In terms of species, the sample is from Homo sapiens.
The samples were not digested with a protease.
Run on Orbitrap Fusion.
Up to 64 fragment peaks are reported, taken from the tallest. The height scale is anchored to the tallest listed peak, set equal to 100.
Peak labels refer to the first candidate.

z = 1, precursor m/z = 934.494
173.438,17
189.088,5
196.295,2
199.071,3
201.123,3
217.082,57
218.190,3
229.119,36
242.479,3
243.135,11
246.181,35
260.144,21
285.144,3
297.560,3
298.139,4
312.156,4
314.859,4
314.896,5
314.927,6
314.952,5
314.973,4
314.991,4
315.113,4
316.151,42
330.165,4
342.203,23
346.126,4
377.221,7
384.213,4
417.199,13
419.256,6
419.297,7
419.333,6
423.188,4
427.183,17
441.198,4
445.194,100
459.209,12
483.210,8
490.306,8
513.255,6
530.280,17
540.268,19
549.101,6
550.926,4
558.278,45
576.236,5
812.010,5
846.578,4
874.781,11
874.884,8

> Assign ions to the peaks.
y2 246.181
y3 377.221
y4 490.306
b2 217.082
b3 316.151
b4 445.194
b5 558.278
b4-18 427.183
b5-18 540.268
a2 189.088
a4 417.199
a5 530.280
EV-28 internal 201.123
EV internal 229.119
EL internal 243.135
MK internal 260.144
VEL internal 342.203

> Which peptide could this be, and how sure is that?
SEVELMKV
Assignment confidence: 99%